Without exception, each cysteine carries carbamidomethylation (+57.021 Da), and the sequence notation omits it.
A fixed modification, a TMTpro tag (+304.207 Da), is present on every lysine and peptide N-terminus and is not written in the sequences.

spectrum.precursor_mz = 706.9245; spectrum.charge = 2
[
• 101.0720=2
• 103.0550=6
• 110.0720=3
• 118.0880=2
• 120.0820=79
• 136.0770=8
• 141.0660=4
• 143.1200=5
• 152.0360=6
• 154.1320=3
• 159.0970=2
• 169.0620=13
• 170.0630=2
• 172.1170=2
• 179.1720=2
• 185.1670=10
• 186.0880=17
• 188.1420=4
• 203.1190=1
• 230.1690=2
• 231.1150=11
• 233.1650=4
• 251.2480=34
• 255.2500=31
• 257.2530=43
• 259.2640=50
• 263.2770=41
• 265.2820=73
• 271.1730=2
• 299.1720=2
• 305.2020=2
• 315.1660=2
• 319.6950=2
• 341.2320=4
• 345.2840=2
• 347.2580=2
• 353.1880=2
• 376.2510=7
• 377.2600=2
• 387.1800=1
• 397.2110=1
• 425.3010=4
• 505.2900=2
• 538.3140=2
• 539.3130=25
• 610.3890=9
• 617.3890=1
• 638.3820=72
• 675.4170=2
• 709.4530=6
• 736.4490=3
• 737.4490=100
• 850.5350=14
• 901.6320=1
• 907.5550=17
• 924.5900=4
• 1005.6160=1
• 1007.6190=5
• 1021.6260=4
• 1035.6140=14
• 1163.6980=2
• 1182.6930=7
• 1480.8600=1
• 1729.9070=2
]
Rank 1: AYVVLGQFLV - 0.99
PTMs: only the fixed ones
Elemental formula: C63[13C]7H110N12[15N]2O16
Precursor mass error: -3.9 ppm
Explained intensity: 49%
Cleavages seen: 9 of 9
Observed mass: 1411.834 Da
Specificity: one end was not made by the enzyme
Matched peaks:
101.0720 immonium Q
118.0880 y_1
120.0820 immonium F
136.0770 immonium Y
186.0880 internal-GQ
299.1720 internal-LGQ
376.2510 b_1
539.3130 b_2
610.3890 a_3
638.3820 b_3
709.4530 a_4
737.4490 b_4
850.5350 b_5
907.5550 b_6
1007.6190 a_7
1035.6140 b_7
1182.6930 b_8

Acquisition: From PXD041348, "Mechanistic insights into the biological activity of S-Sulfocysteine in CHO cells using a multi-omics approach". Sample source (organism): Cricetulus griseus. Experimental condition: run type: fraction series; strain: CHO-K1 GS; material: cells; extract: tryptic peptides, high pH reversed-phase fraction; fraction: fraction 4. Peptides were produced with trypsin as the protease. The instrument was timsTOF Pro.